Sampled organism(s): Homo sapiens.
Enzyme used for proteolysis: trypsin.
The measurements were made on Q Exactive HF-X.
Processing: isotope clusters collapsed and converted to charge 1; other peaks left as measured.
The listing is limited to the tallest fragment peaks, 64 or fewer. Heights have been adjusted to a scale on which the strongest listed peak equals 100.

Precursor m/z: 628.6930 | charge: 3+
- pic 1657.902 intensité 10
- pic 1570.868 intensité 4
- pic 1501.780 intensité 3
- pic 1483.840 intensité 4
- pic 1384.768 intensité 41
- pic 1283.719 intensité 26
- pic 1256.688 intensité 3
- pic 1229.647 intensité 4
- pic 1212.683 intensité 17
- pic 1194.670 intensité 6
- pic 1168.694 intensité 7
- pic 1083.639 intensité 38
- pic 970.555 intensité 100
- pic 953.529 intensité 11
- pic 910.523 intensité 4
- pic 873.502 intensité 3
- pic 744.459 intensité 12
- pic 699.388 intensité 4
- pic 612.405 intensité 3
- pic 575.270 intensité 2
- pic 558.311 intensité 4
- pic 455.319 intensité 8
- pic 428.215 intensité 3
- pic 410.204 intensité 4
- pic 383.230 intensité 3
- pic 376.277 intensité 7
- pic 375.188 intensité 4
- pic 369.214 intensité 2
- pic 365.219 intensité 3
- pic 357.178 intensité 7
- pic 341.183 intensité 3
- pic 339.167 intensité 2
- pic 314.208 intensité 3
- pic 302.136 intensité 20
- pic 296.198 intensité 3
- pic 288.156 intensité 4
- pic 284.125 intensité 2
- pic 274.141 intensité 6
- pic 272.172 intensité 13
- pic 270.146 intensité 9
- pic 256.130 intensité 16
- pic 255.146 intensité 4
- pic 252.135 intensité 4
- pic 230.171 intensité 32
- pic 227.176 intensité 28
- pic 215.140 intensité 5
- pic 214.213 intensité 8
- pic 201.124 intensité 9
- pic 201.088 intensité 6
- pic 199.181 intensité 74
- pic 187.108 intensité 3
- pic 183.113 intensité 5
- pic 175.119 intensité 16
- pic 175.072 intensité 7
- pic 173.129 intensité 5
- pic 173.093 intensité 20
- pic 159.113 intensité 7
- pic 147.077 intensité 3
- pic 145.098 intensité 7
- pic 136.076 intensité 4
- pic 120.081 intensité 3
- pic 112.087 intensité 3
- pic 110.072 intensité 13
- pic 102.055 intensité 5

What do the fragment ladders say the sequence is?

Converting the precursor at m/z 628.6930 (3+) to neutral mass gives 1883.057 Da.

y-ion series, C-terminus onward, starting at 19.018 (water plus a proton):
y1 175.119: +156.101 = R
y2 272.172: +97.053 = P
y4 744.459: +472.287 = a gap (could be D + K(+229.16), in either order)
y5 873.502: +129.043 = E
y6 970.555: +97.053 = P
y7 1083.639: +113.084 = L/I
y8 1212.683: +129.044 = E
y9 1283.719: +71.036 = A
y10 1384.768: +101.049 = T
y11 1483.840: +99.072 = V
y12 1570.868: +87.028 = S
y13 1657.902: +87.034 = S
Step from the final y ion to the whole peptide (MH+): 226.16 = tentatively L/I + L/I

From a start of one proton (1.007), the b ions read from the N-terminal end:
b2 227.176: +226.169 = tentatively L/I + L/I
b3 314.208: +87.032 = S

So far the sequence reads [gap 226.169]SSVTAELPE[gap 472.287]PR, with masses in place of the unread parts. L is written for L/I.

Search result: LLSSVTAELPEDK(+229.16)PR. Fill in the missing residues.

LL weighs 226.168, for the gap of 226.169.
DK(+229.16) weighs 472.285, for the gap of 472.287.
Whole peptide: calculated 1883.057 Da, measured 1883.057.

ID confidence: 0.99
Ions assigned: 175.119 = y1 | 272.172 = y2 | 744.459 = y4 | 873.502 = y5 | 970.555 = y6 | 1083.639 = y7 | 1212.683 = y8 | 1283.719 = y9 | 1384.768 = y10 | 1483.840 = y11 | 1570.868 = y12 | 1657.902 = y13 | 227.176 = b2 | 314.208 = b3 | 255.146 = y2-NH3 | 612.405 = y3-NH3 | 953.529 = y6-NH3 | 1194.670 = y8-H2O | 296.198 = b3-H2O | 383.230 = b4-H2O | 199.181 = a2 | 145.098 = internal TA-CO | 147.077 = internal SS-CO | 159.113 = internal SV-CO | 173.093 = internal TA | 173.129 = internal LS-CO | 175.072 = internal SS | 183.113 = internal LS-H2O | 187.108 = internal SV | 201.088 = internal AE | 201.124 = internal LS | 256.130 = internal SSV-H2O | 270.146 = internal LSS-H2O | 274.141 = internal SSV | 284.125 = internal TAE-H2O | 288.156 = internal LSS | 302.136 = internal TAE | 375.188 = internal SSVT | 455.319 = internal K(+229.16)P | 699.388 = internal PEDK(+229.16) | 102.055 = immonium E | 112.087 = immonium R-NH3 | 230.171 = cleaved tag